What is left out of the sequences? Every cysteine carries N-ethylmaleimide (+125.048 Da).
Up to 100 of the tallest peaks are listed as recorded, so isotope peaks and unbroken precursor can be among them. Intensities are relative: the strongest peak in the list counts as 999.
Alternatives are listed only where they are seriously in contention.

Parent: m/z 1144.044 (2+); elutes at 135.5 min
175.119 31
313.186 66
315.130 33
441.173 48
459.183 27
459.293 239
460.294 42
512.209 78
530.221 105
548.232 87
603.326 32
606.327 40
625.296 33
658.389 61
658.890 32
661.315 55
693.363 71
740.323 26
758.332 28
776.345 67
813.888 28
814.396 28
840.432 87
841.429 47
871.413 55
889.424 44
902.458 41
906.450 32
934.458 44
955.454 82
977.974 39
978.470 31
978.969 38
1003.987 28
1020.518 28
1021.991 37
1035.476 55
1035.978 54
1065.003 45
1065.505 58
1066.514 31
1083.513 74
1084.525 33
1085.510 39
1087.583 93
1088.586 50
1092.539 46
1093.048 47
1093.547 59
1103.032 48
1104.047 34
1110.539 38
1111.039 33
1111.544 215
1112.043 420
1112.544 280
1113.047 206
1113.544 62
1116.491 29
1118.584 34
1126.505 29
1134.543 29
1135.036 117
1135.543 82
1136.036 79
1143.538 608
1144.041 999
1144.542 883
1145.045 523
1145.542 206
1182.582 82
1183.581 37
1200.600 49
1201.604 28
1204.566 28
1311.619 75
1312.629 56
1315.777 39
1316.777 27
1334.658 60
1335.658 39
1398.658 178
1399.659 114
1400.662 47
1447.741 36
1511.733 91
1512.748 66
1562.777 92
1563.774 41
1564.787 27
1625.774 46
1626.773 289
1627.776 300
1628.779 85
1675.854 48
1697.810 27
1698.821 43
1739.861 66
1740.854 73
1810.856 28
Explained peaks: y(4) (459.293) | y(5) +M[Oxidation] (606.327) | y(6) +S (693.363) | y(7) +F (840.432) | y(8) +D (955.454) | y(9) +Q (1083.513) | y(10) +V (1182.582) | y(11) +E (1311.619) | y(12) +S (1398.658) | y(13) +L (1511.733) | y(14) +D (1626.773) | y(14)^2+ (813.888) | y(15) +I (1739.861) | y(17)^2+ +GA (934.458) | y(18)^2+ +S (977.974) | y(20)^2+ +SS (1065.003) | b(7) (548.232) | b(8) +I (661.315) | b(9) +D (776.345) | b(10) +L (889.424) | b(13) +SEV (1204.566) | y(10)-CH4SO (1118.584) | y(12)-CH4SO (1334.658) | y(13)-CH4SO (1447.741) | y(14)-CH4SO (1562.777) | y(15)-CH4SO (1675.854) | y(17)-CH4SO^2+ (902.458) | b(4)-H2O (315.130) | b(6)-H2O (459.183) | b(7)-H2O (530.221) | b(9)-H2O (758.332) | b(10)-H2O (871.413) | precursor-CH4SO^2+ (1112.043) | precursor-H2O^2+ (1135.036) | precursor^2+ (1144.041) | int(PSK) (313.186) | y(4) M+1 (460.294) | y(14)^2+ M+1 (814.396) | y(7) M+1 (841.429) | y(18)^2+ M+1 (978.470) | y(18)^2+ M+2 (978.969) | y(20)^2+ M+1 (1065.505) | y(9) M+1 (1084.525) | precursor-CH4SO^2+ M+1 (1112.544) | precursor-CH4SO^2+ M+2 (1113.047) | precursor-CH4SO^2+ M+3 (1113.544) | precursor-H2O^2+ M+1 (1135.543) | precursor-H2O^2+ M+2 (1136.036) | precursor^2+ M+1 (1144.542) | precursor^2+ M+2 (1145.045) | precursor^2+ M+3 (1145.542) | y(10) M+1 (1183.581) | y(11) M+1 (1312.629) | y(12)-CH4SO M+1 (1335.658) | y(12) M+1 (1399.659) | y(12) M+2 (1400.662) | y(13) M+1 (1512.748) | y(14)-CH4SO M+1 (1563.774) | y(14)-CH4SO M+2 (1564.787) | y(14) M+1 (1627.776) | y(14) M+2 (1628.779) | y(15) M+1 (1740.854)
Putative peptide: SASSSGAIDLSEVQDFSM[Oxidation]PSKK, 0.99
Chemical formula: C95H155N25O38S; Bonds covered: 15 of 21; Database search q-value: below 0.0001; Source protein: Kismet, isoform C (kis, B7Z002); Species: Drosophila melanogaster; Order not shown by the fragments: S1-A2, G6-A7, P19-K22

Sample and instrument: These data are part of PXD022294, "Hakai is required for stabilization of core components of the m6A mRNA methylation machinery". Sample from Drosophila melanogaster. Recorded for this sample: strain: S2R+; material: cells; genotype: control knockdown (lacZ dsRNA). enzyme=trypsin. Run on Q Exactive Plus, fragmented with HCD.